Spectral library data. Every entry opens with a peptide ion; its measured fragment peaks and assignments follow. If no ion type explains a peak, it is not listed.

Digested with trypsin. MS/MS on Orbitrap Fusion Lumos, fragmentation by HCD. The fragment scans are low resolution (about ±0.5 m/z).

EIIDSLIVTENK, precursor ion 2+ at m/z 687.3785
215.11 = 100 a2
243.18 = 49 b2
261.18 = 30 y2
338.16 = 11 b3-H2O
372.23 = 10 y3-H2O
390.22 = 11 y3
491.28 = 70 y4
540.29 = 20 b5-H2O
558.34 = 11 b5
590.34 = 60 y5
591.30 = 21 y5 isotope
653.39 = 12 b6-H2O
703.46 = 60 y6
704.46 = 18 y6 isotope
816.54 = 23 y7
903.55 = 40 y8
904.50 = 21 y8 isotope
1018.60 = 72 y9
1019.59 = 35 y9 isotope
1131.66 = 69 y10
1132.65 = 36 y10 isotope
Assignment confidence: 99%

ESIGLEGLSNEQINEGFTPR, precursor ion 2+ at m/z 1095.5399
217.09 = 12 b2
272.16 = 31 y2
312.12 = 14 b3-H2O
369.20 = 33 b4-H2O
373.22 = 29 y3
387.18 = 13 b4
482.32 = 17 b5-H2O
577.37 = 36 y5
611.35 = 15 b6-H2O
668.36 = 12 b7-H2O
706.37 = 21 y6
781.47 = 28 b8-H2O
782.55 = 13 b8-H2O isotope
820.49 = 50 y7
821.42 = 30 y7 isotope
933.55 = 21 y8
1061.61 = 34 y9
1062.69 = 17 y9 isotope
1190.59 = 32 y10
1191.65 = 16 y10 isotope
1304.68 = 34 y11
1391.68 = 100 y12
1392.70 = 82 y12 isotope
1504.87 = 12 y13
1561.84 = 67 y14
1562.75 = 70 y14 isotope
1690.84 = 46 y15
1691.87 = 36 y15 isotope
Assignment confidence: 99%

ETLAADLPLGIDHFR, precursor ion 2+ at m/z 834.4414
213.04 = 9 b2-H2O
231.12 = 8 b2
326.17 = 21 b3-H2O
344.14 = 7 b3
397.15 = 11 b4-H2O
442.30 = 5 y3-NH3
459.27 = 24 y3
460.24 = 6 y3 isotope
468.27 = 10 b5-H2O
469.26 = 4 b5-H2O isotope
477.96 = 11 y8^2+
574.35 = 6 y4
583.35 = 8 b6-H2O
601.34 = 7 b6
744.48 = 13 y6
825.53 = 6 parent-H2O^2+
857.50 = 5 y7
937.48 = 7 y8-NH3
954.58 = 100 y8
955.53 = 34 y8 isotope
1067.56 = 23 y9
1068.61 = 13 y9 isotope
1182.66 = 26 y10
1183.63 = 16 y10 isotope
1253.70 = 19 y11
1254.71 = 15 y11 isotope
1324.75 = 20 y12
1325.71 = 10 y12 isotope
Assignment confidence: 99%